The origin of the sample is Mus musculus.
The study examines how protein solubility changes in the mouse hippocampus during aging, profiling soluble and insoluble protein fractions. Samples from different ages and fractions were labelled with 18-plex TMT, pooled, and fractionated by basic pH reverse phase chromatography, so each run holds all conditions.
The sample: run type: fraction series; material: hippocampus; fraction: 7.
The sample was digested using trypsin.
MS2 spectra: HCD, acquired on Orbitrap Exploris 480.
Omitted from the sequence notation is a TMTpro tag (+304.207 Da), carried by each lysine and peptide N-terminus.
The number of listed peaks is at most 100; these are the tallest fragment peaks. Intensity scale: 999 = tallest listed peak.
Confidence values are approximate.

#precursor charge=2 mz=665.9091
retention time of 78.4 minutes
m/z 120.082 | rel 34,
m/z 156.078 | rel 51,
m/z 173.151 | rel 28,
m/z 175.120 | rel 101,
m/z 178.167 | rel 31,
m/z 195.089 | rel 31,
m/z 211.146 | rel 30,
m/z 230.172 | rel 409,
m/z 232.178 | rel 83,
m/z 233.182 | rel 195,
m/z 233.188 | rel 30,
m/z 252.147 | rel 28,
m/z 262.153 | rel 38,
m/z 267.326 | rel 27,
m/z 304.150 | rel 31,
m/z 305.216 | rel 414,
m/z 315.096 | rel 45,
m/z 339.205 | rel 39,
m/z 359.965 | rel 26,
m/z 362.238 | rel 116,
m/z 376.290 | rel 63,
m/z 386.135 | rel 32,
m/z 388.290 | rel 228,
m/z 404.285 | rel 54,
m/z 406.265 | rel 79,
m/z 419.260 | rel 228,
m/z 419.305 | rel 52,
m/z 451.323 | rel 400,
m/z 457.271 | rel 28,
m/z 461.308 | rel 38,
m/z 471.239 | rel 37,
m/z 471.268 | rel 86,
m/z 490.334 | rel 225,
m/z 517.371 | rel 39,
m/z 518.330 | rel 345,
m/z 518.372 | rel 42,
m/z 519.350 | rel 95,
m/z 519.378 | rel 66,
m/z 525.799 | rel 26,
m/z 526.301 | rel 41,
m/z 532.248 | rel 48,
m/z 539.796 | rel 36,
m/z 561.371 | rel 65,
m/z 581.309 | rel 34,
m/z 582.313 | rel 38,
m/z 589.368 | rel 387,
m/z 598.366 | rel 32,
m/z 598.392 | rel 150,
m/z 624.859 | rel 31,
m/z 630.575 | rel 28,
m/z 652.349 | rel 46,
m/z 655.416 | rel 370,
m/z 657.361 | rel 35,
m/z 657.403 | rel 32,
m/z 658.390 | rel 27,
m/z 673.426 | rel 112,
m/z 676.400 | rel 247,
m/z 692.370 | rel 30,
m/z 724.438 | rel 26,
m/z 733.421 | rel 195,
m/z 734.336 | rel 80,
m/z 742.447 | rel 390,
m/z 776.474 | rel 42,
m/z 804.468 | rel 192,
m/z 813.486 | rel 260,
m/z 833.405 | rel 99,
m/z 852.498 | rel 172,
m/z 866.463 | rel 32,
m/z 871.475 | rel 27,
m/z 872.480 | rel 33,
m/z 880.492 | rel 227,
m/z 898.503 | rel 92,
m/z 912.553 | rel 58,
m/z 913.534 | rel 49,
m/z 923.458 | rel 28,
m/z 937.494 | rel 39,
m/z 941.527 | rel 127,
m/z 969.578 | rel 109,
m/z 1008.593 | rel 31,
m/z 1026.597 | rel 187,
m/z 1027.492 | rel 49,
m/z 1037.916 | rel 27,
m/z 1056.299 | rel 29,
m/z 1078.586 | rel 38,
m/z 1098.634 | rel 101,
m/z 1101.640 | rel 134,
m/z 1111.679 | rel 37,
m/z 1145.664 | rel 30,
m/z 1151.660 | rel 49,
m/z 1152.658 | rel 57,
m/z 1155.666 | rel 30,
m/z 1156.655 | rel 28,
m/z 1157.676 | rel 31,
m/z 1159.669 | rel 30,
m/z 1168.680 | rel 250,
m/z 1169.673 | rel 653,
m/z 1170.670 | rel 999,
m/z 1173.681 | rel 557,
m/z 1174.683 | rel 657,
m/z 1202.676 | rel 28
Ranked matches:
#1 GGVASGFK (high, 99%)
Calculated monoisotopic mass: 1329.7902 Da | Matched intensity: 37% | Bond coverage: 7 of 7 | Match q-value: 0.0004 | Stretches of unproven order: none
Matched peaks: [(120.082, "immonium F"), (305.216, "cleaved tag"), (362.238, "b(1)"), (419.260, "b(2)"), (451.323, "y(1)"), (490.334, "a(3)"), (518.330, "b(3)"), (561.371, "a(4)"), (589.368, "b(4)"), (598.392, "y(2)"), (655.416, "y(3)"), (658.390, "b(5)-H2O"), (676.400, "b(5)"), (724.438, "y(4)-H2O"), (733.421, "b(6)"), (742.447, "y(4)"), (813.486, "y(5)"), (852.498, "a(7)"), (880.492, "b(7)"), (912.553, "y(6)"), (969.578, "y(7)")]